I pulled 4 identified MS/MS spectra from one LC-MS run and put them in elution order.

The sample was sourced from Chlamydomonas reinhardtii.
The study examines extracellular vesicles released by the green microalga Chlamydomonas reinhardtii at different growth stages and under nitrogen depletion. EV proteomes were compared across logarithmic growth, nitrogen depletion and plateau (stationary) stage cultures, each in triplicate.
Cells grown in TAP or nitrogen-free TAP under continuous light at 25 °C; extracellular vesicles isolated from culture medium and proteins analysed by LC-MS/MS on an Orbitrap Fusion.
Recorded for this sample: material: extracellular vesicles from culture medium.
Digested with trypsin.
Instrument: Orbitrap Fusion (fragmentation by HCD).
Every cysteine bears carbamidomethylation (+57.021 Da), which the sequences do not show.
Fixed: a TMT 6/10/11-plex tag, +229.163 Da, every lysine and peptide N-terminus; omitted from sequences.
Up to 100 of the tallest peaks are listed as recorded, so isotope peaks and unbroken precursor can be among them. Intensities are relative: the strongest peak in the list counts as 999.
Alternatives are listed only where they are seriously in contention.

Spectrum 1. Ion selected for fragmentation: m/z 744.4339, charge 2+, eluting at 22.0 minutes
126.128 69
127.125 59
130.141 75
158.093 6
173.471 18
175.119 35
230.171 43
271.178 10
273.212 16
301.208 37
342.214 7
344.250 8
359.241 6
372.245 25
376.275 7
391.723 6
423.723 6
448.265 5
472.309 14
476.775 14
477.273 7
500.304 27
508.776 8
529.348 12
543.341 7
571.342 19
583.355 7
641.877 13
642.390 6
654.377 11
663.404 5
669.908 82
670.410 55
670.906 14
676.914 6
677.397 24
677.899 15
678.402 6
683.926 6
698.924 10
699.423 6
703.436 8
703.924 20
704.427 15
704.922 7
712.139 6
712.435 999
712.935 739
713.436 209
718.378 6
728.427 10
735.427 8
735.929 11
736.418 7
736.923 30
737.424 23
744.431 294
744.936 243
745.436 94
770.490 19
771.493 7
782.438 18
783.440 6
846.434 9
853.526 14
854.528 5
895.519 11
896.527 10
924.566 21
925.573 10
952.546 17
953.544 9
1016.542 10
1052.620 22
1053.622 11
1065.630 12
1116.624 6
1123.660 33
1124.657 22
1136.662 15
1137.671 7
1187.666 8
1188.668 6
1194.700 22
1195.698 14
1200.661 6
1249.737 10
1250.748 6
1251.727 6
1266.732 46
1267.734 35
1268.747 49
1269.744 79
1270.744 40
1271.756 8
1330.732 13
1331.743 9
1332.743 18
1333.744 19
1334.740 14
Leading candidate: AAQAM[Oxidation]QLGLALR
Chance of being right: 0.90
Monoisotopic mass: 1486.8493 Da
Assigned peaks: 175.12 y1, 359.24 y3, 529.35 y5, 770.49 y7, 1116.62 y10, 1187.67 y11, 301.21 b1, 372.25 b2, 500.30 b3, 571.34 b4, 718.38 b5, 846.43 b6, 1016.54 b8, 1200.66 b10, 158.09 y1-NH3, 271.18 y2-NH3, 342.21 y3-NH3, 853.53 y8-CH4SO, 924.57 y9-CH4SO, 1052.62 y10-CH4SO, 1123.66 y11-CH4SO, 654.38 b5-CH4SO, 782.44 b6-CH4SO, 895.52 b7-CH4SO, 952.55 b8-CH4SO, 1065.63 b9-CH4SO, 1136.66 b10-CH4SO, 273.21 a1, 344.25 a2, 472.31 a3, 712.44 precursor-CH4SO^2, 735.43 precursor-H2O^2, 744.43 precursor^2, 230.17 tag ion, 126.13 reporter, 127.13 reporter, 130.14 reporter, 712.94 precursor-CH4SO^2 iso1, 713.44 precursor-CH4SO^2 iso2, 735.93 precursor-H2O^2 iso1, 744.94 precursor^2 iso1, 745.44 precursor^2 iso2, 771.49 y7 iso1, 783.44 b6-CH4SO iso1, 854.53 y8-CH4SO iso1, 896.53 b7-CH4SO iso1, 925.57 y9-CH4SO iso1, 953.54 b8-CH4SO iso1, 1053.62 y10-CH4SO iso1, 1124.66 y11-CH4SO iso1, 1137.67 b10-CH4SO iso1, 1188.67 y11 iso1

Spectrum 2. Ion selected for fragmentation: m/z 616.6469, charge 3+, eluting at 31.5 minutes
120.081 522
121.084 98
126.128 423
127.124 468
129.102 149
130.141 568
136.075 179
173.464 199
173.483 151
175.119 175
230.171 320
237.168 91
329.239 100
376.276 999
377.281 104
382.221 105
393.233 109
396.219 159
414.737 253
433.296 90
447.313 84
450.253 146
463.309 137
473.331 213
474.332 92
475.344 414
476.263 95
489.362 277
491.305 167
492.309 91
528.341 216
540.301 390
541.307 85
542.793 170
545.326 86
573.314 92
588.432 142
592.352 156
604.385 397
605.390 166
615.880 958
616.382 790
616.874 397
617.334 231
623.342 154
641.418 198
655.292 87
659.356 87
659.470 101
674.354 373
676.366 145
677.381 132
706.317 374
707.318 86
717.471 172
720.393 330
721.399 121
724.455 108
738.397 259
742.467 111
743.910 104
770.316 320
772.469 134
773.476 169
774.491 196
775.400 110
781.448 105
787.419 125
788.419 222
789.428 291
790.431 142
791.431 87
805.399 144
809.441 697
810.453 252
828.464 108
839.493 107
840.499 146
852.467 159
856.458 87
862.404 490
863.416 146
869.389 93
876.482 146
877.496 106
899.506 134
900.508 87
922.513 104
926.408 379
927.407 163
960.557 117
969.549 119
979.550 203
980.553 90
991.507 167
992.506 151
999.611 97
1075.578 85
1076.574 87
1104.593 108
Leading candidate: YFPTALGVDDFM[Oxidation]AR
Chance of being right: 0.99
Monoisotopic mass: 1846.9127 Da
Protein: Low-CO2 inducible protein LCIC (LciC, Q75NZ1)
Assigned peaks: 175.12 y1, 655.29 y5, 770.32 y6, 869.39 y7, 926.41 y8, 393.23 b1, 540.30 b2, 738.40 b4, 809.44 b5, 922.51 b6, 979.55 b7, 476.26 y4-CH4SO, 706.32 y6-CH4SO, 862.40 y8-CH4SO, 720.39 b4-H2O, 781.45 a5, 120.08 imm(F), 136.08 imm(Y), 230.17 tag ion, 126.13 reporter, 127.12 reporter, 130.14 reporter, 121.08 imm(F) iso1, 541.31 b2 iso1, 707.32 y6-CH4SO iso1, 721.40 b4-H2O iso1, 927.41 y8 iso1, 980.55 b7 iso1

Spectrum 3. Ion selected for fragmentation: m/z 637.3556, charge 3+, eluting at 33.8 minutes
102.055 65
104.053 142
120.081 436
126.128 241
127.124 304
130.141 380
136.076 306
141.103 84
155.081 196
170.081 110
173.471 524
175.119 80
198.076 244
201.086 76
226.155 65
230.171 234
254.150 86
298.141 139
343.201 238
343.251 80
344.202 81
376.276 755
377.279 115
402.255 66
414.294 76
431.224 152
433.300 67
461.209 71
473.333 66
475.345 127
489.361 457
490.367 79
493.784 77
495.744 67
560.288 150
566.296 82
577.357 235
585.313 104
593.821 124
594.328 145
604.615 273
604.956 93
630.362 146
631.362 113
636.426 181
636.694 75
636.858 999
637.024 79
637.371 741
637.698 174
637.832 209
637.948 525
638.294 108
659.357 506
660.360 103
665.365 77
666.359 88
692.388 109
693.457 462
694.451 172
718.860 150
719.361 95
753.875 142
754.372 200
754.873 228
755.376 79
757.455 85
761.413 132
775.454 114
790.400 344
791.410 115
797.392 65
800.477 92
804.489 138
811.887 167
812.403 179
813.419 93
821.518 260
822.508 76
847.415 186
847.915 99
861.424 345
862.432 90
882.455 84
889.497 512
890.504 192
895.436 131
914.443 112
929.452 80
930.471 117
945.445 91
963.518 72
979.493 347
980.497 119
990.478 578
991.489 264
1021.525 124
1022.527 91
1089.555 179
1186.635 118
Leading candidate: SDQVMAEVQGFLK
Chance of being right: 0.99
Monoisotopic mass: 1909.0385 Da
Protein: threonine--tRNA ligase (CHLRE_06g273300v5, A0A2K3DNH7)
Assigned peaks: 376.28 y1, 489.36 y2, 693.46 y4, 821.52 y5, 560.29 b3, 659.36 b4, 790.40 b5, 861.42 b6, 990.48 b7, 1089.56 b8, 804.49 y5-NH3, 631.36 a4, 102.06 imm(E), 104.05 imm(M), 120.08 imm(F), 230.17 tag ion, 126.13 reporter, 127.12 reporter, 130.14 reporter, 377.28 y1 iso1, 490.37 y2 iso1, 660.36 b4 iso1, 791.41 b5 iso1, 862.43 b6 iso1, 991.49 b7 iso1

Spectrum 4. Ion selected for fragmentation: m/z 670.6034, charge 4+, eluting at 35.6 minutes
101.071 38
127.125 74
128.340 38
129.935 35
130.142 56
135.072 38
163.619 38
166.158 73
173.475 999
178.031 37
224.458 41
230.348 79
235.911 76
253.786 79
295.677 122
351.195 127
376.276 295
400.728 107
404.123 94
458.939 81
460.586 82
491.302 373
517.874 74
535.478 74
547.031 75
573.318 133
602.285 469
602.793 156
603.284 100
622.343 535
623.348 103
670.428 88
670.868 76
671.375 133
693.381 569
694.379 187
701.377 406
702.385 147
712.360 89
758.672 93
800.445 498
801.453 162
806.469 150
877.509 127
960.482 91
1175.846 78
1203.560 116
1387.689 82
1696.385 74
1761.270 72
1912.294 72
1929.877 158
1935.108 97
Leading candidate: TNQQVCNELASTVQALAMDK
Chance of being right: 0.99
Monoisotopic mass: 2678.3773 Da
Protein: Pherophorin domain-containing protein (CHLRE_05g238687v5, A0A2K3DT09)
Assigned peaks: 376.28 y1, 491.30 y2, 622.34 y3, 693.38 y4, 806.47 y5, 877.51 y6, 573.32 b3, 701.38 b4, 800.45 b5, 960.48 b6, 1203.56 b8, 1387.69 b10, 404.12 CNE internal, 101.07 imm(Q), 127.13 reporter, 130.14 reporter, 623.35 y3 iso1, 694.38 y4 iso1, 702.39 b4 iso1, 801.45 b5 iso1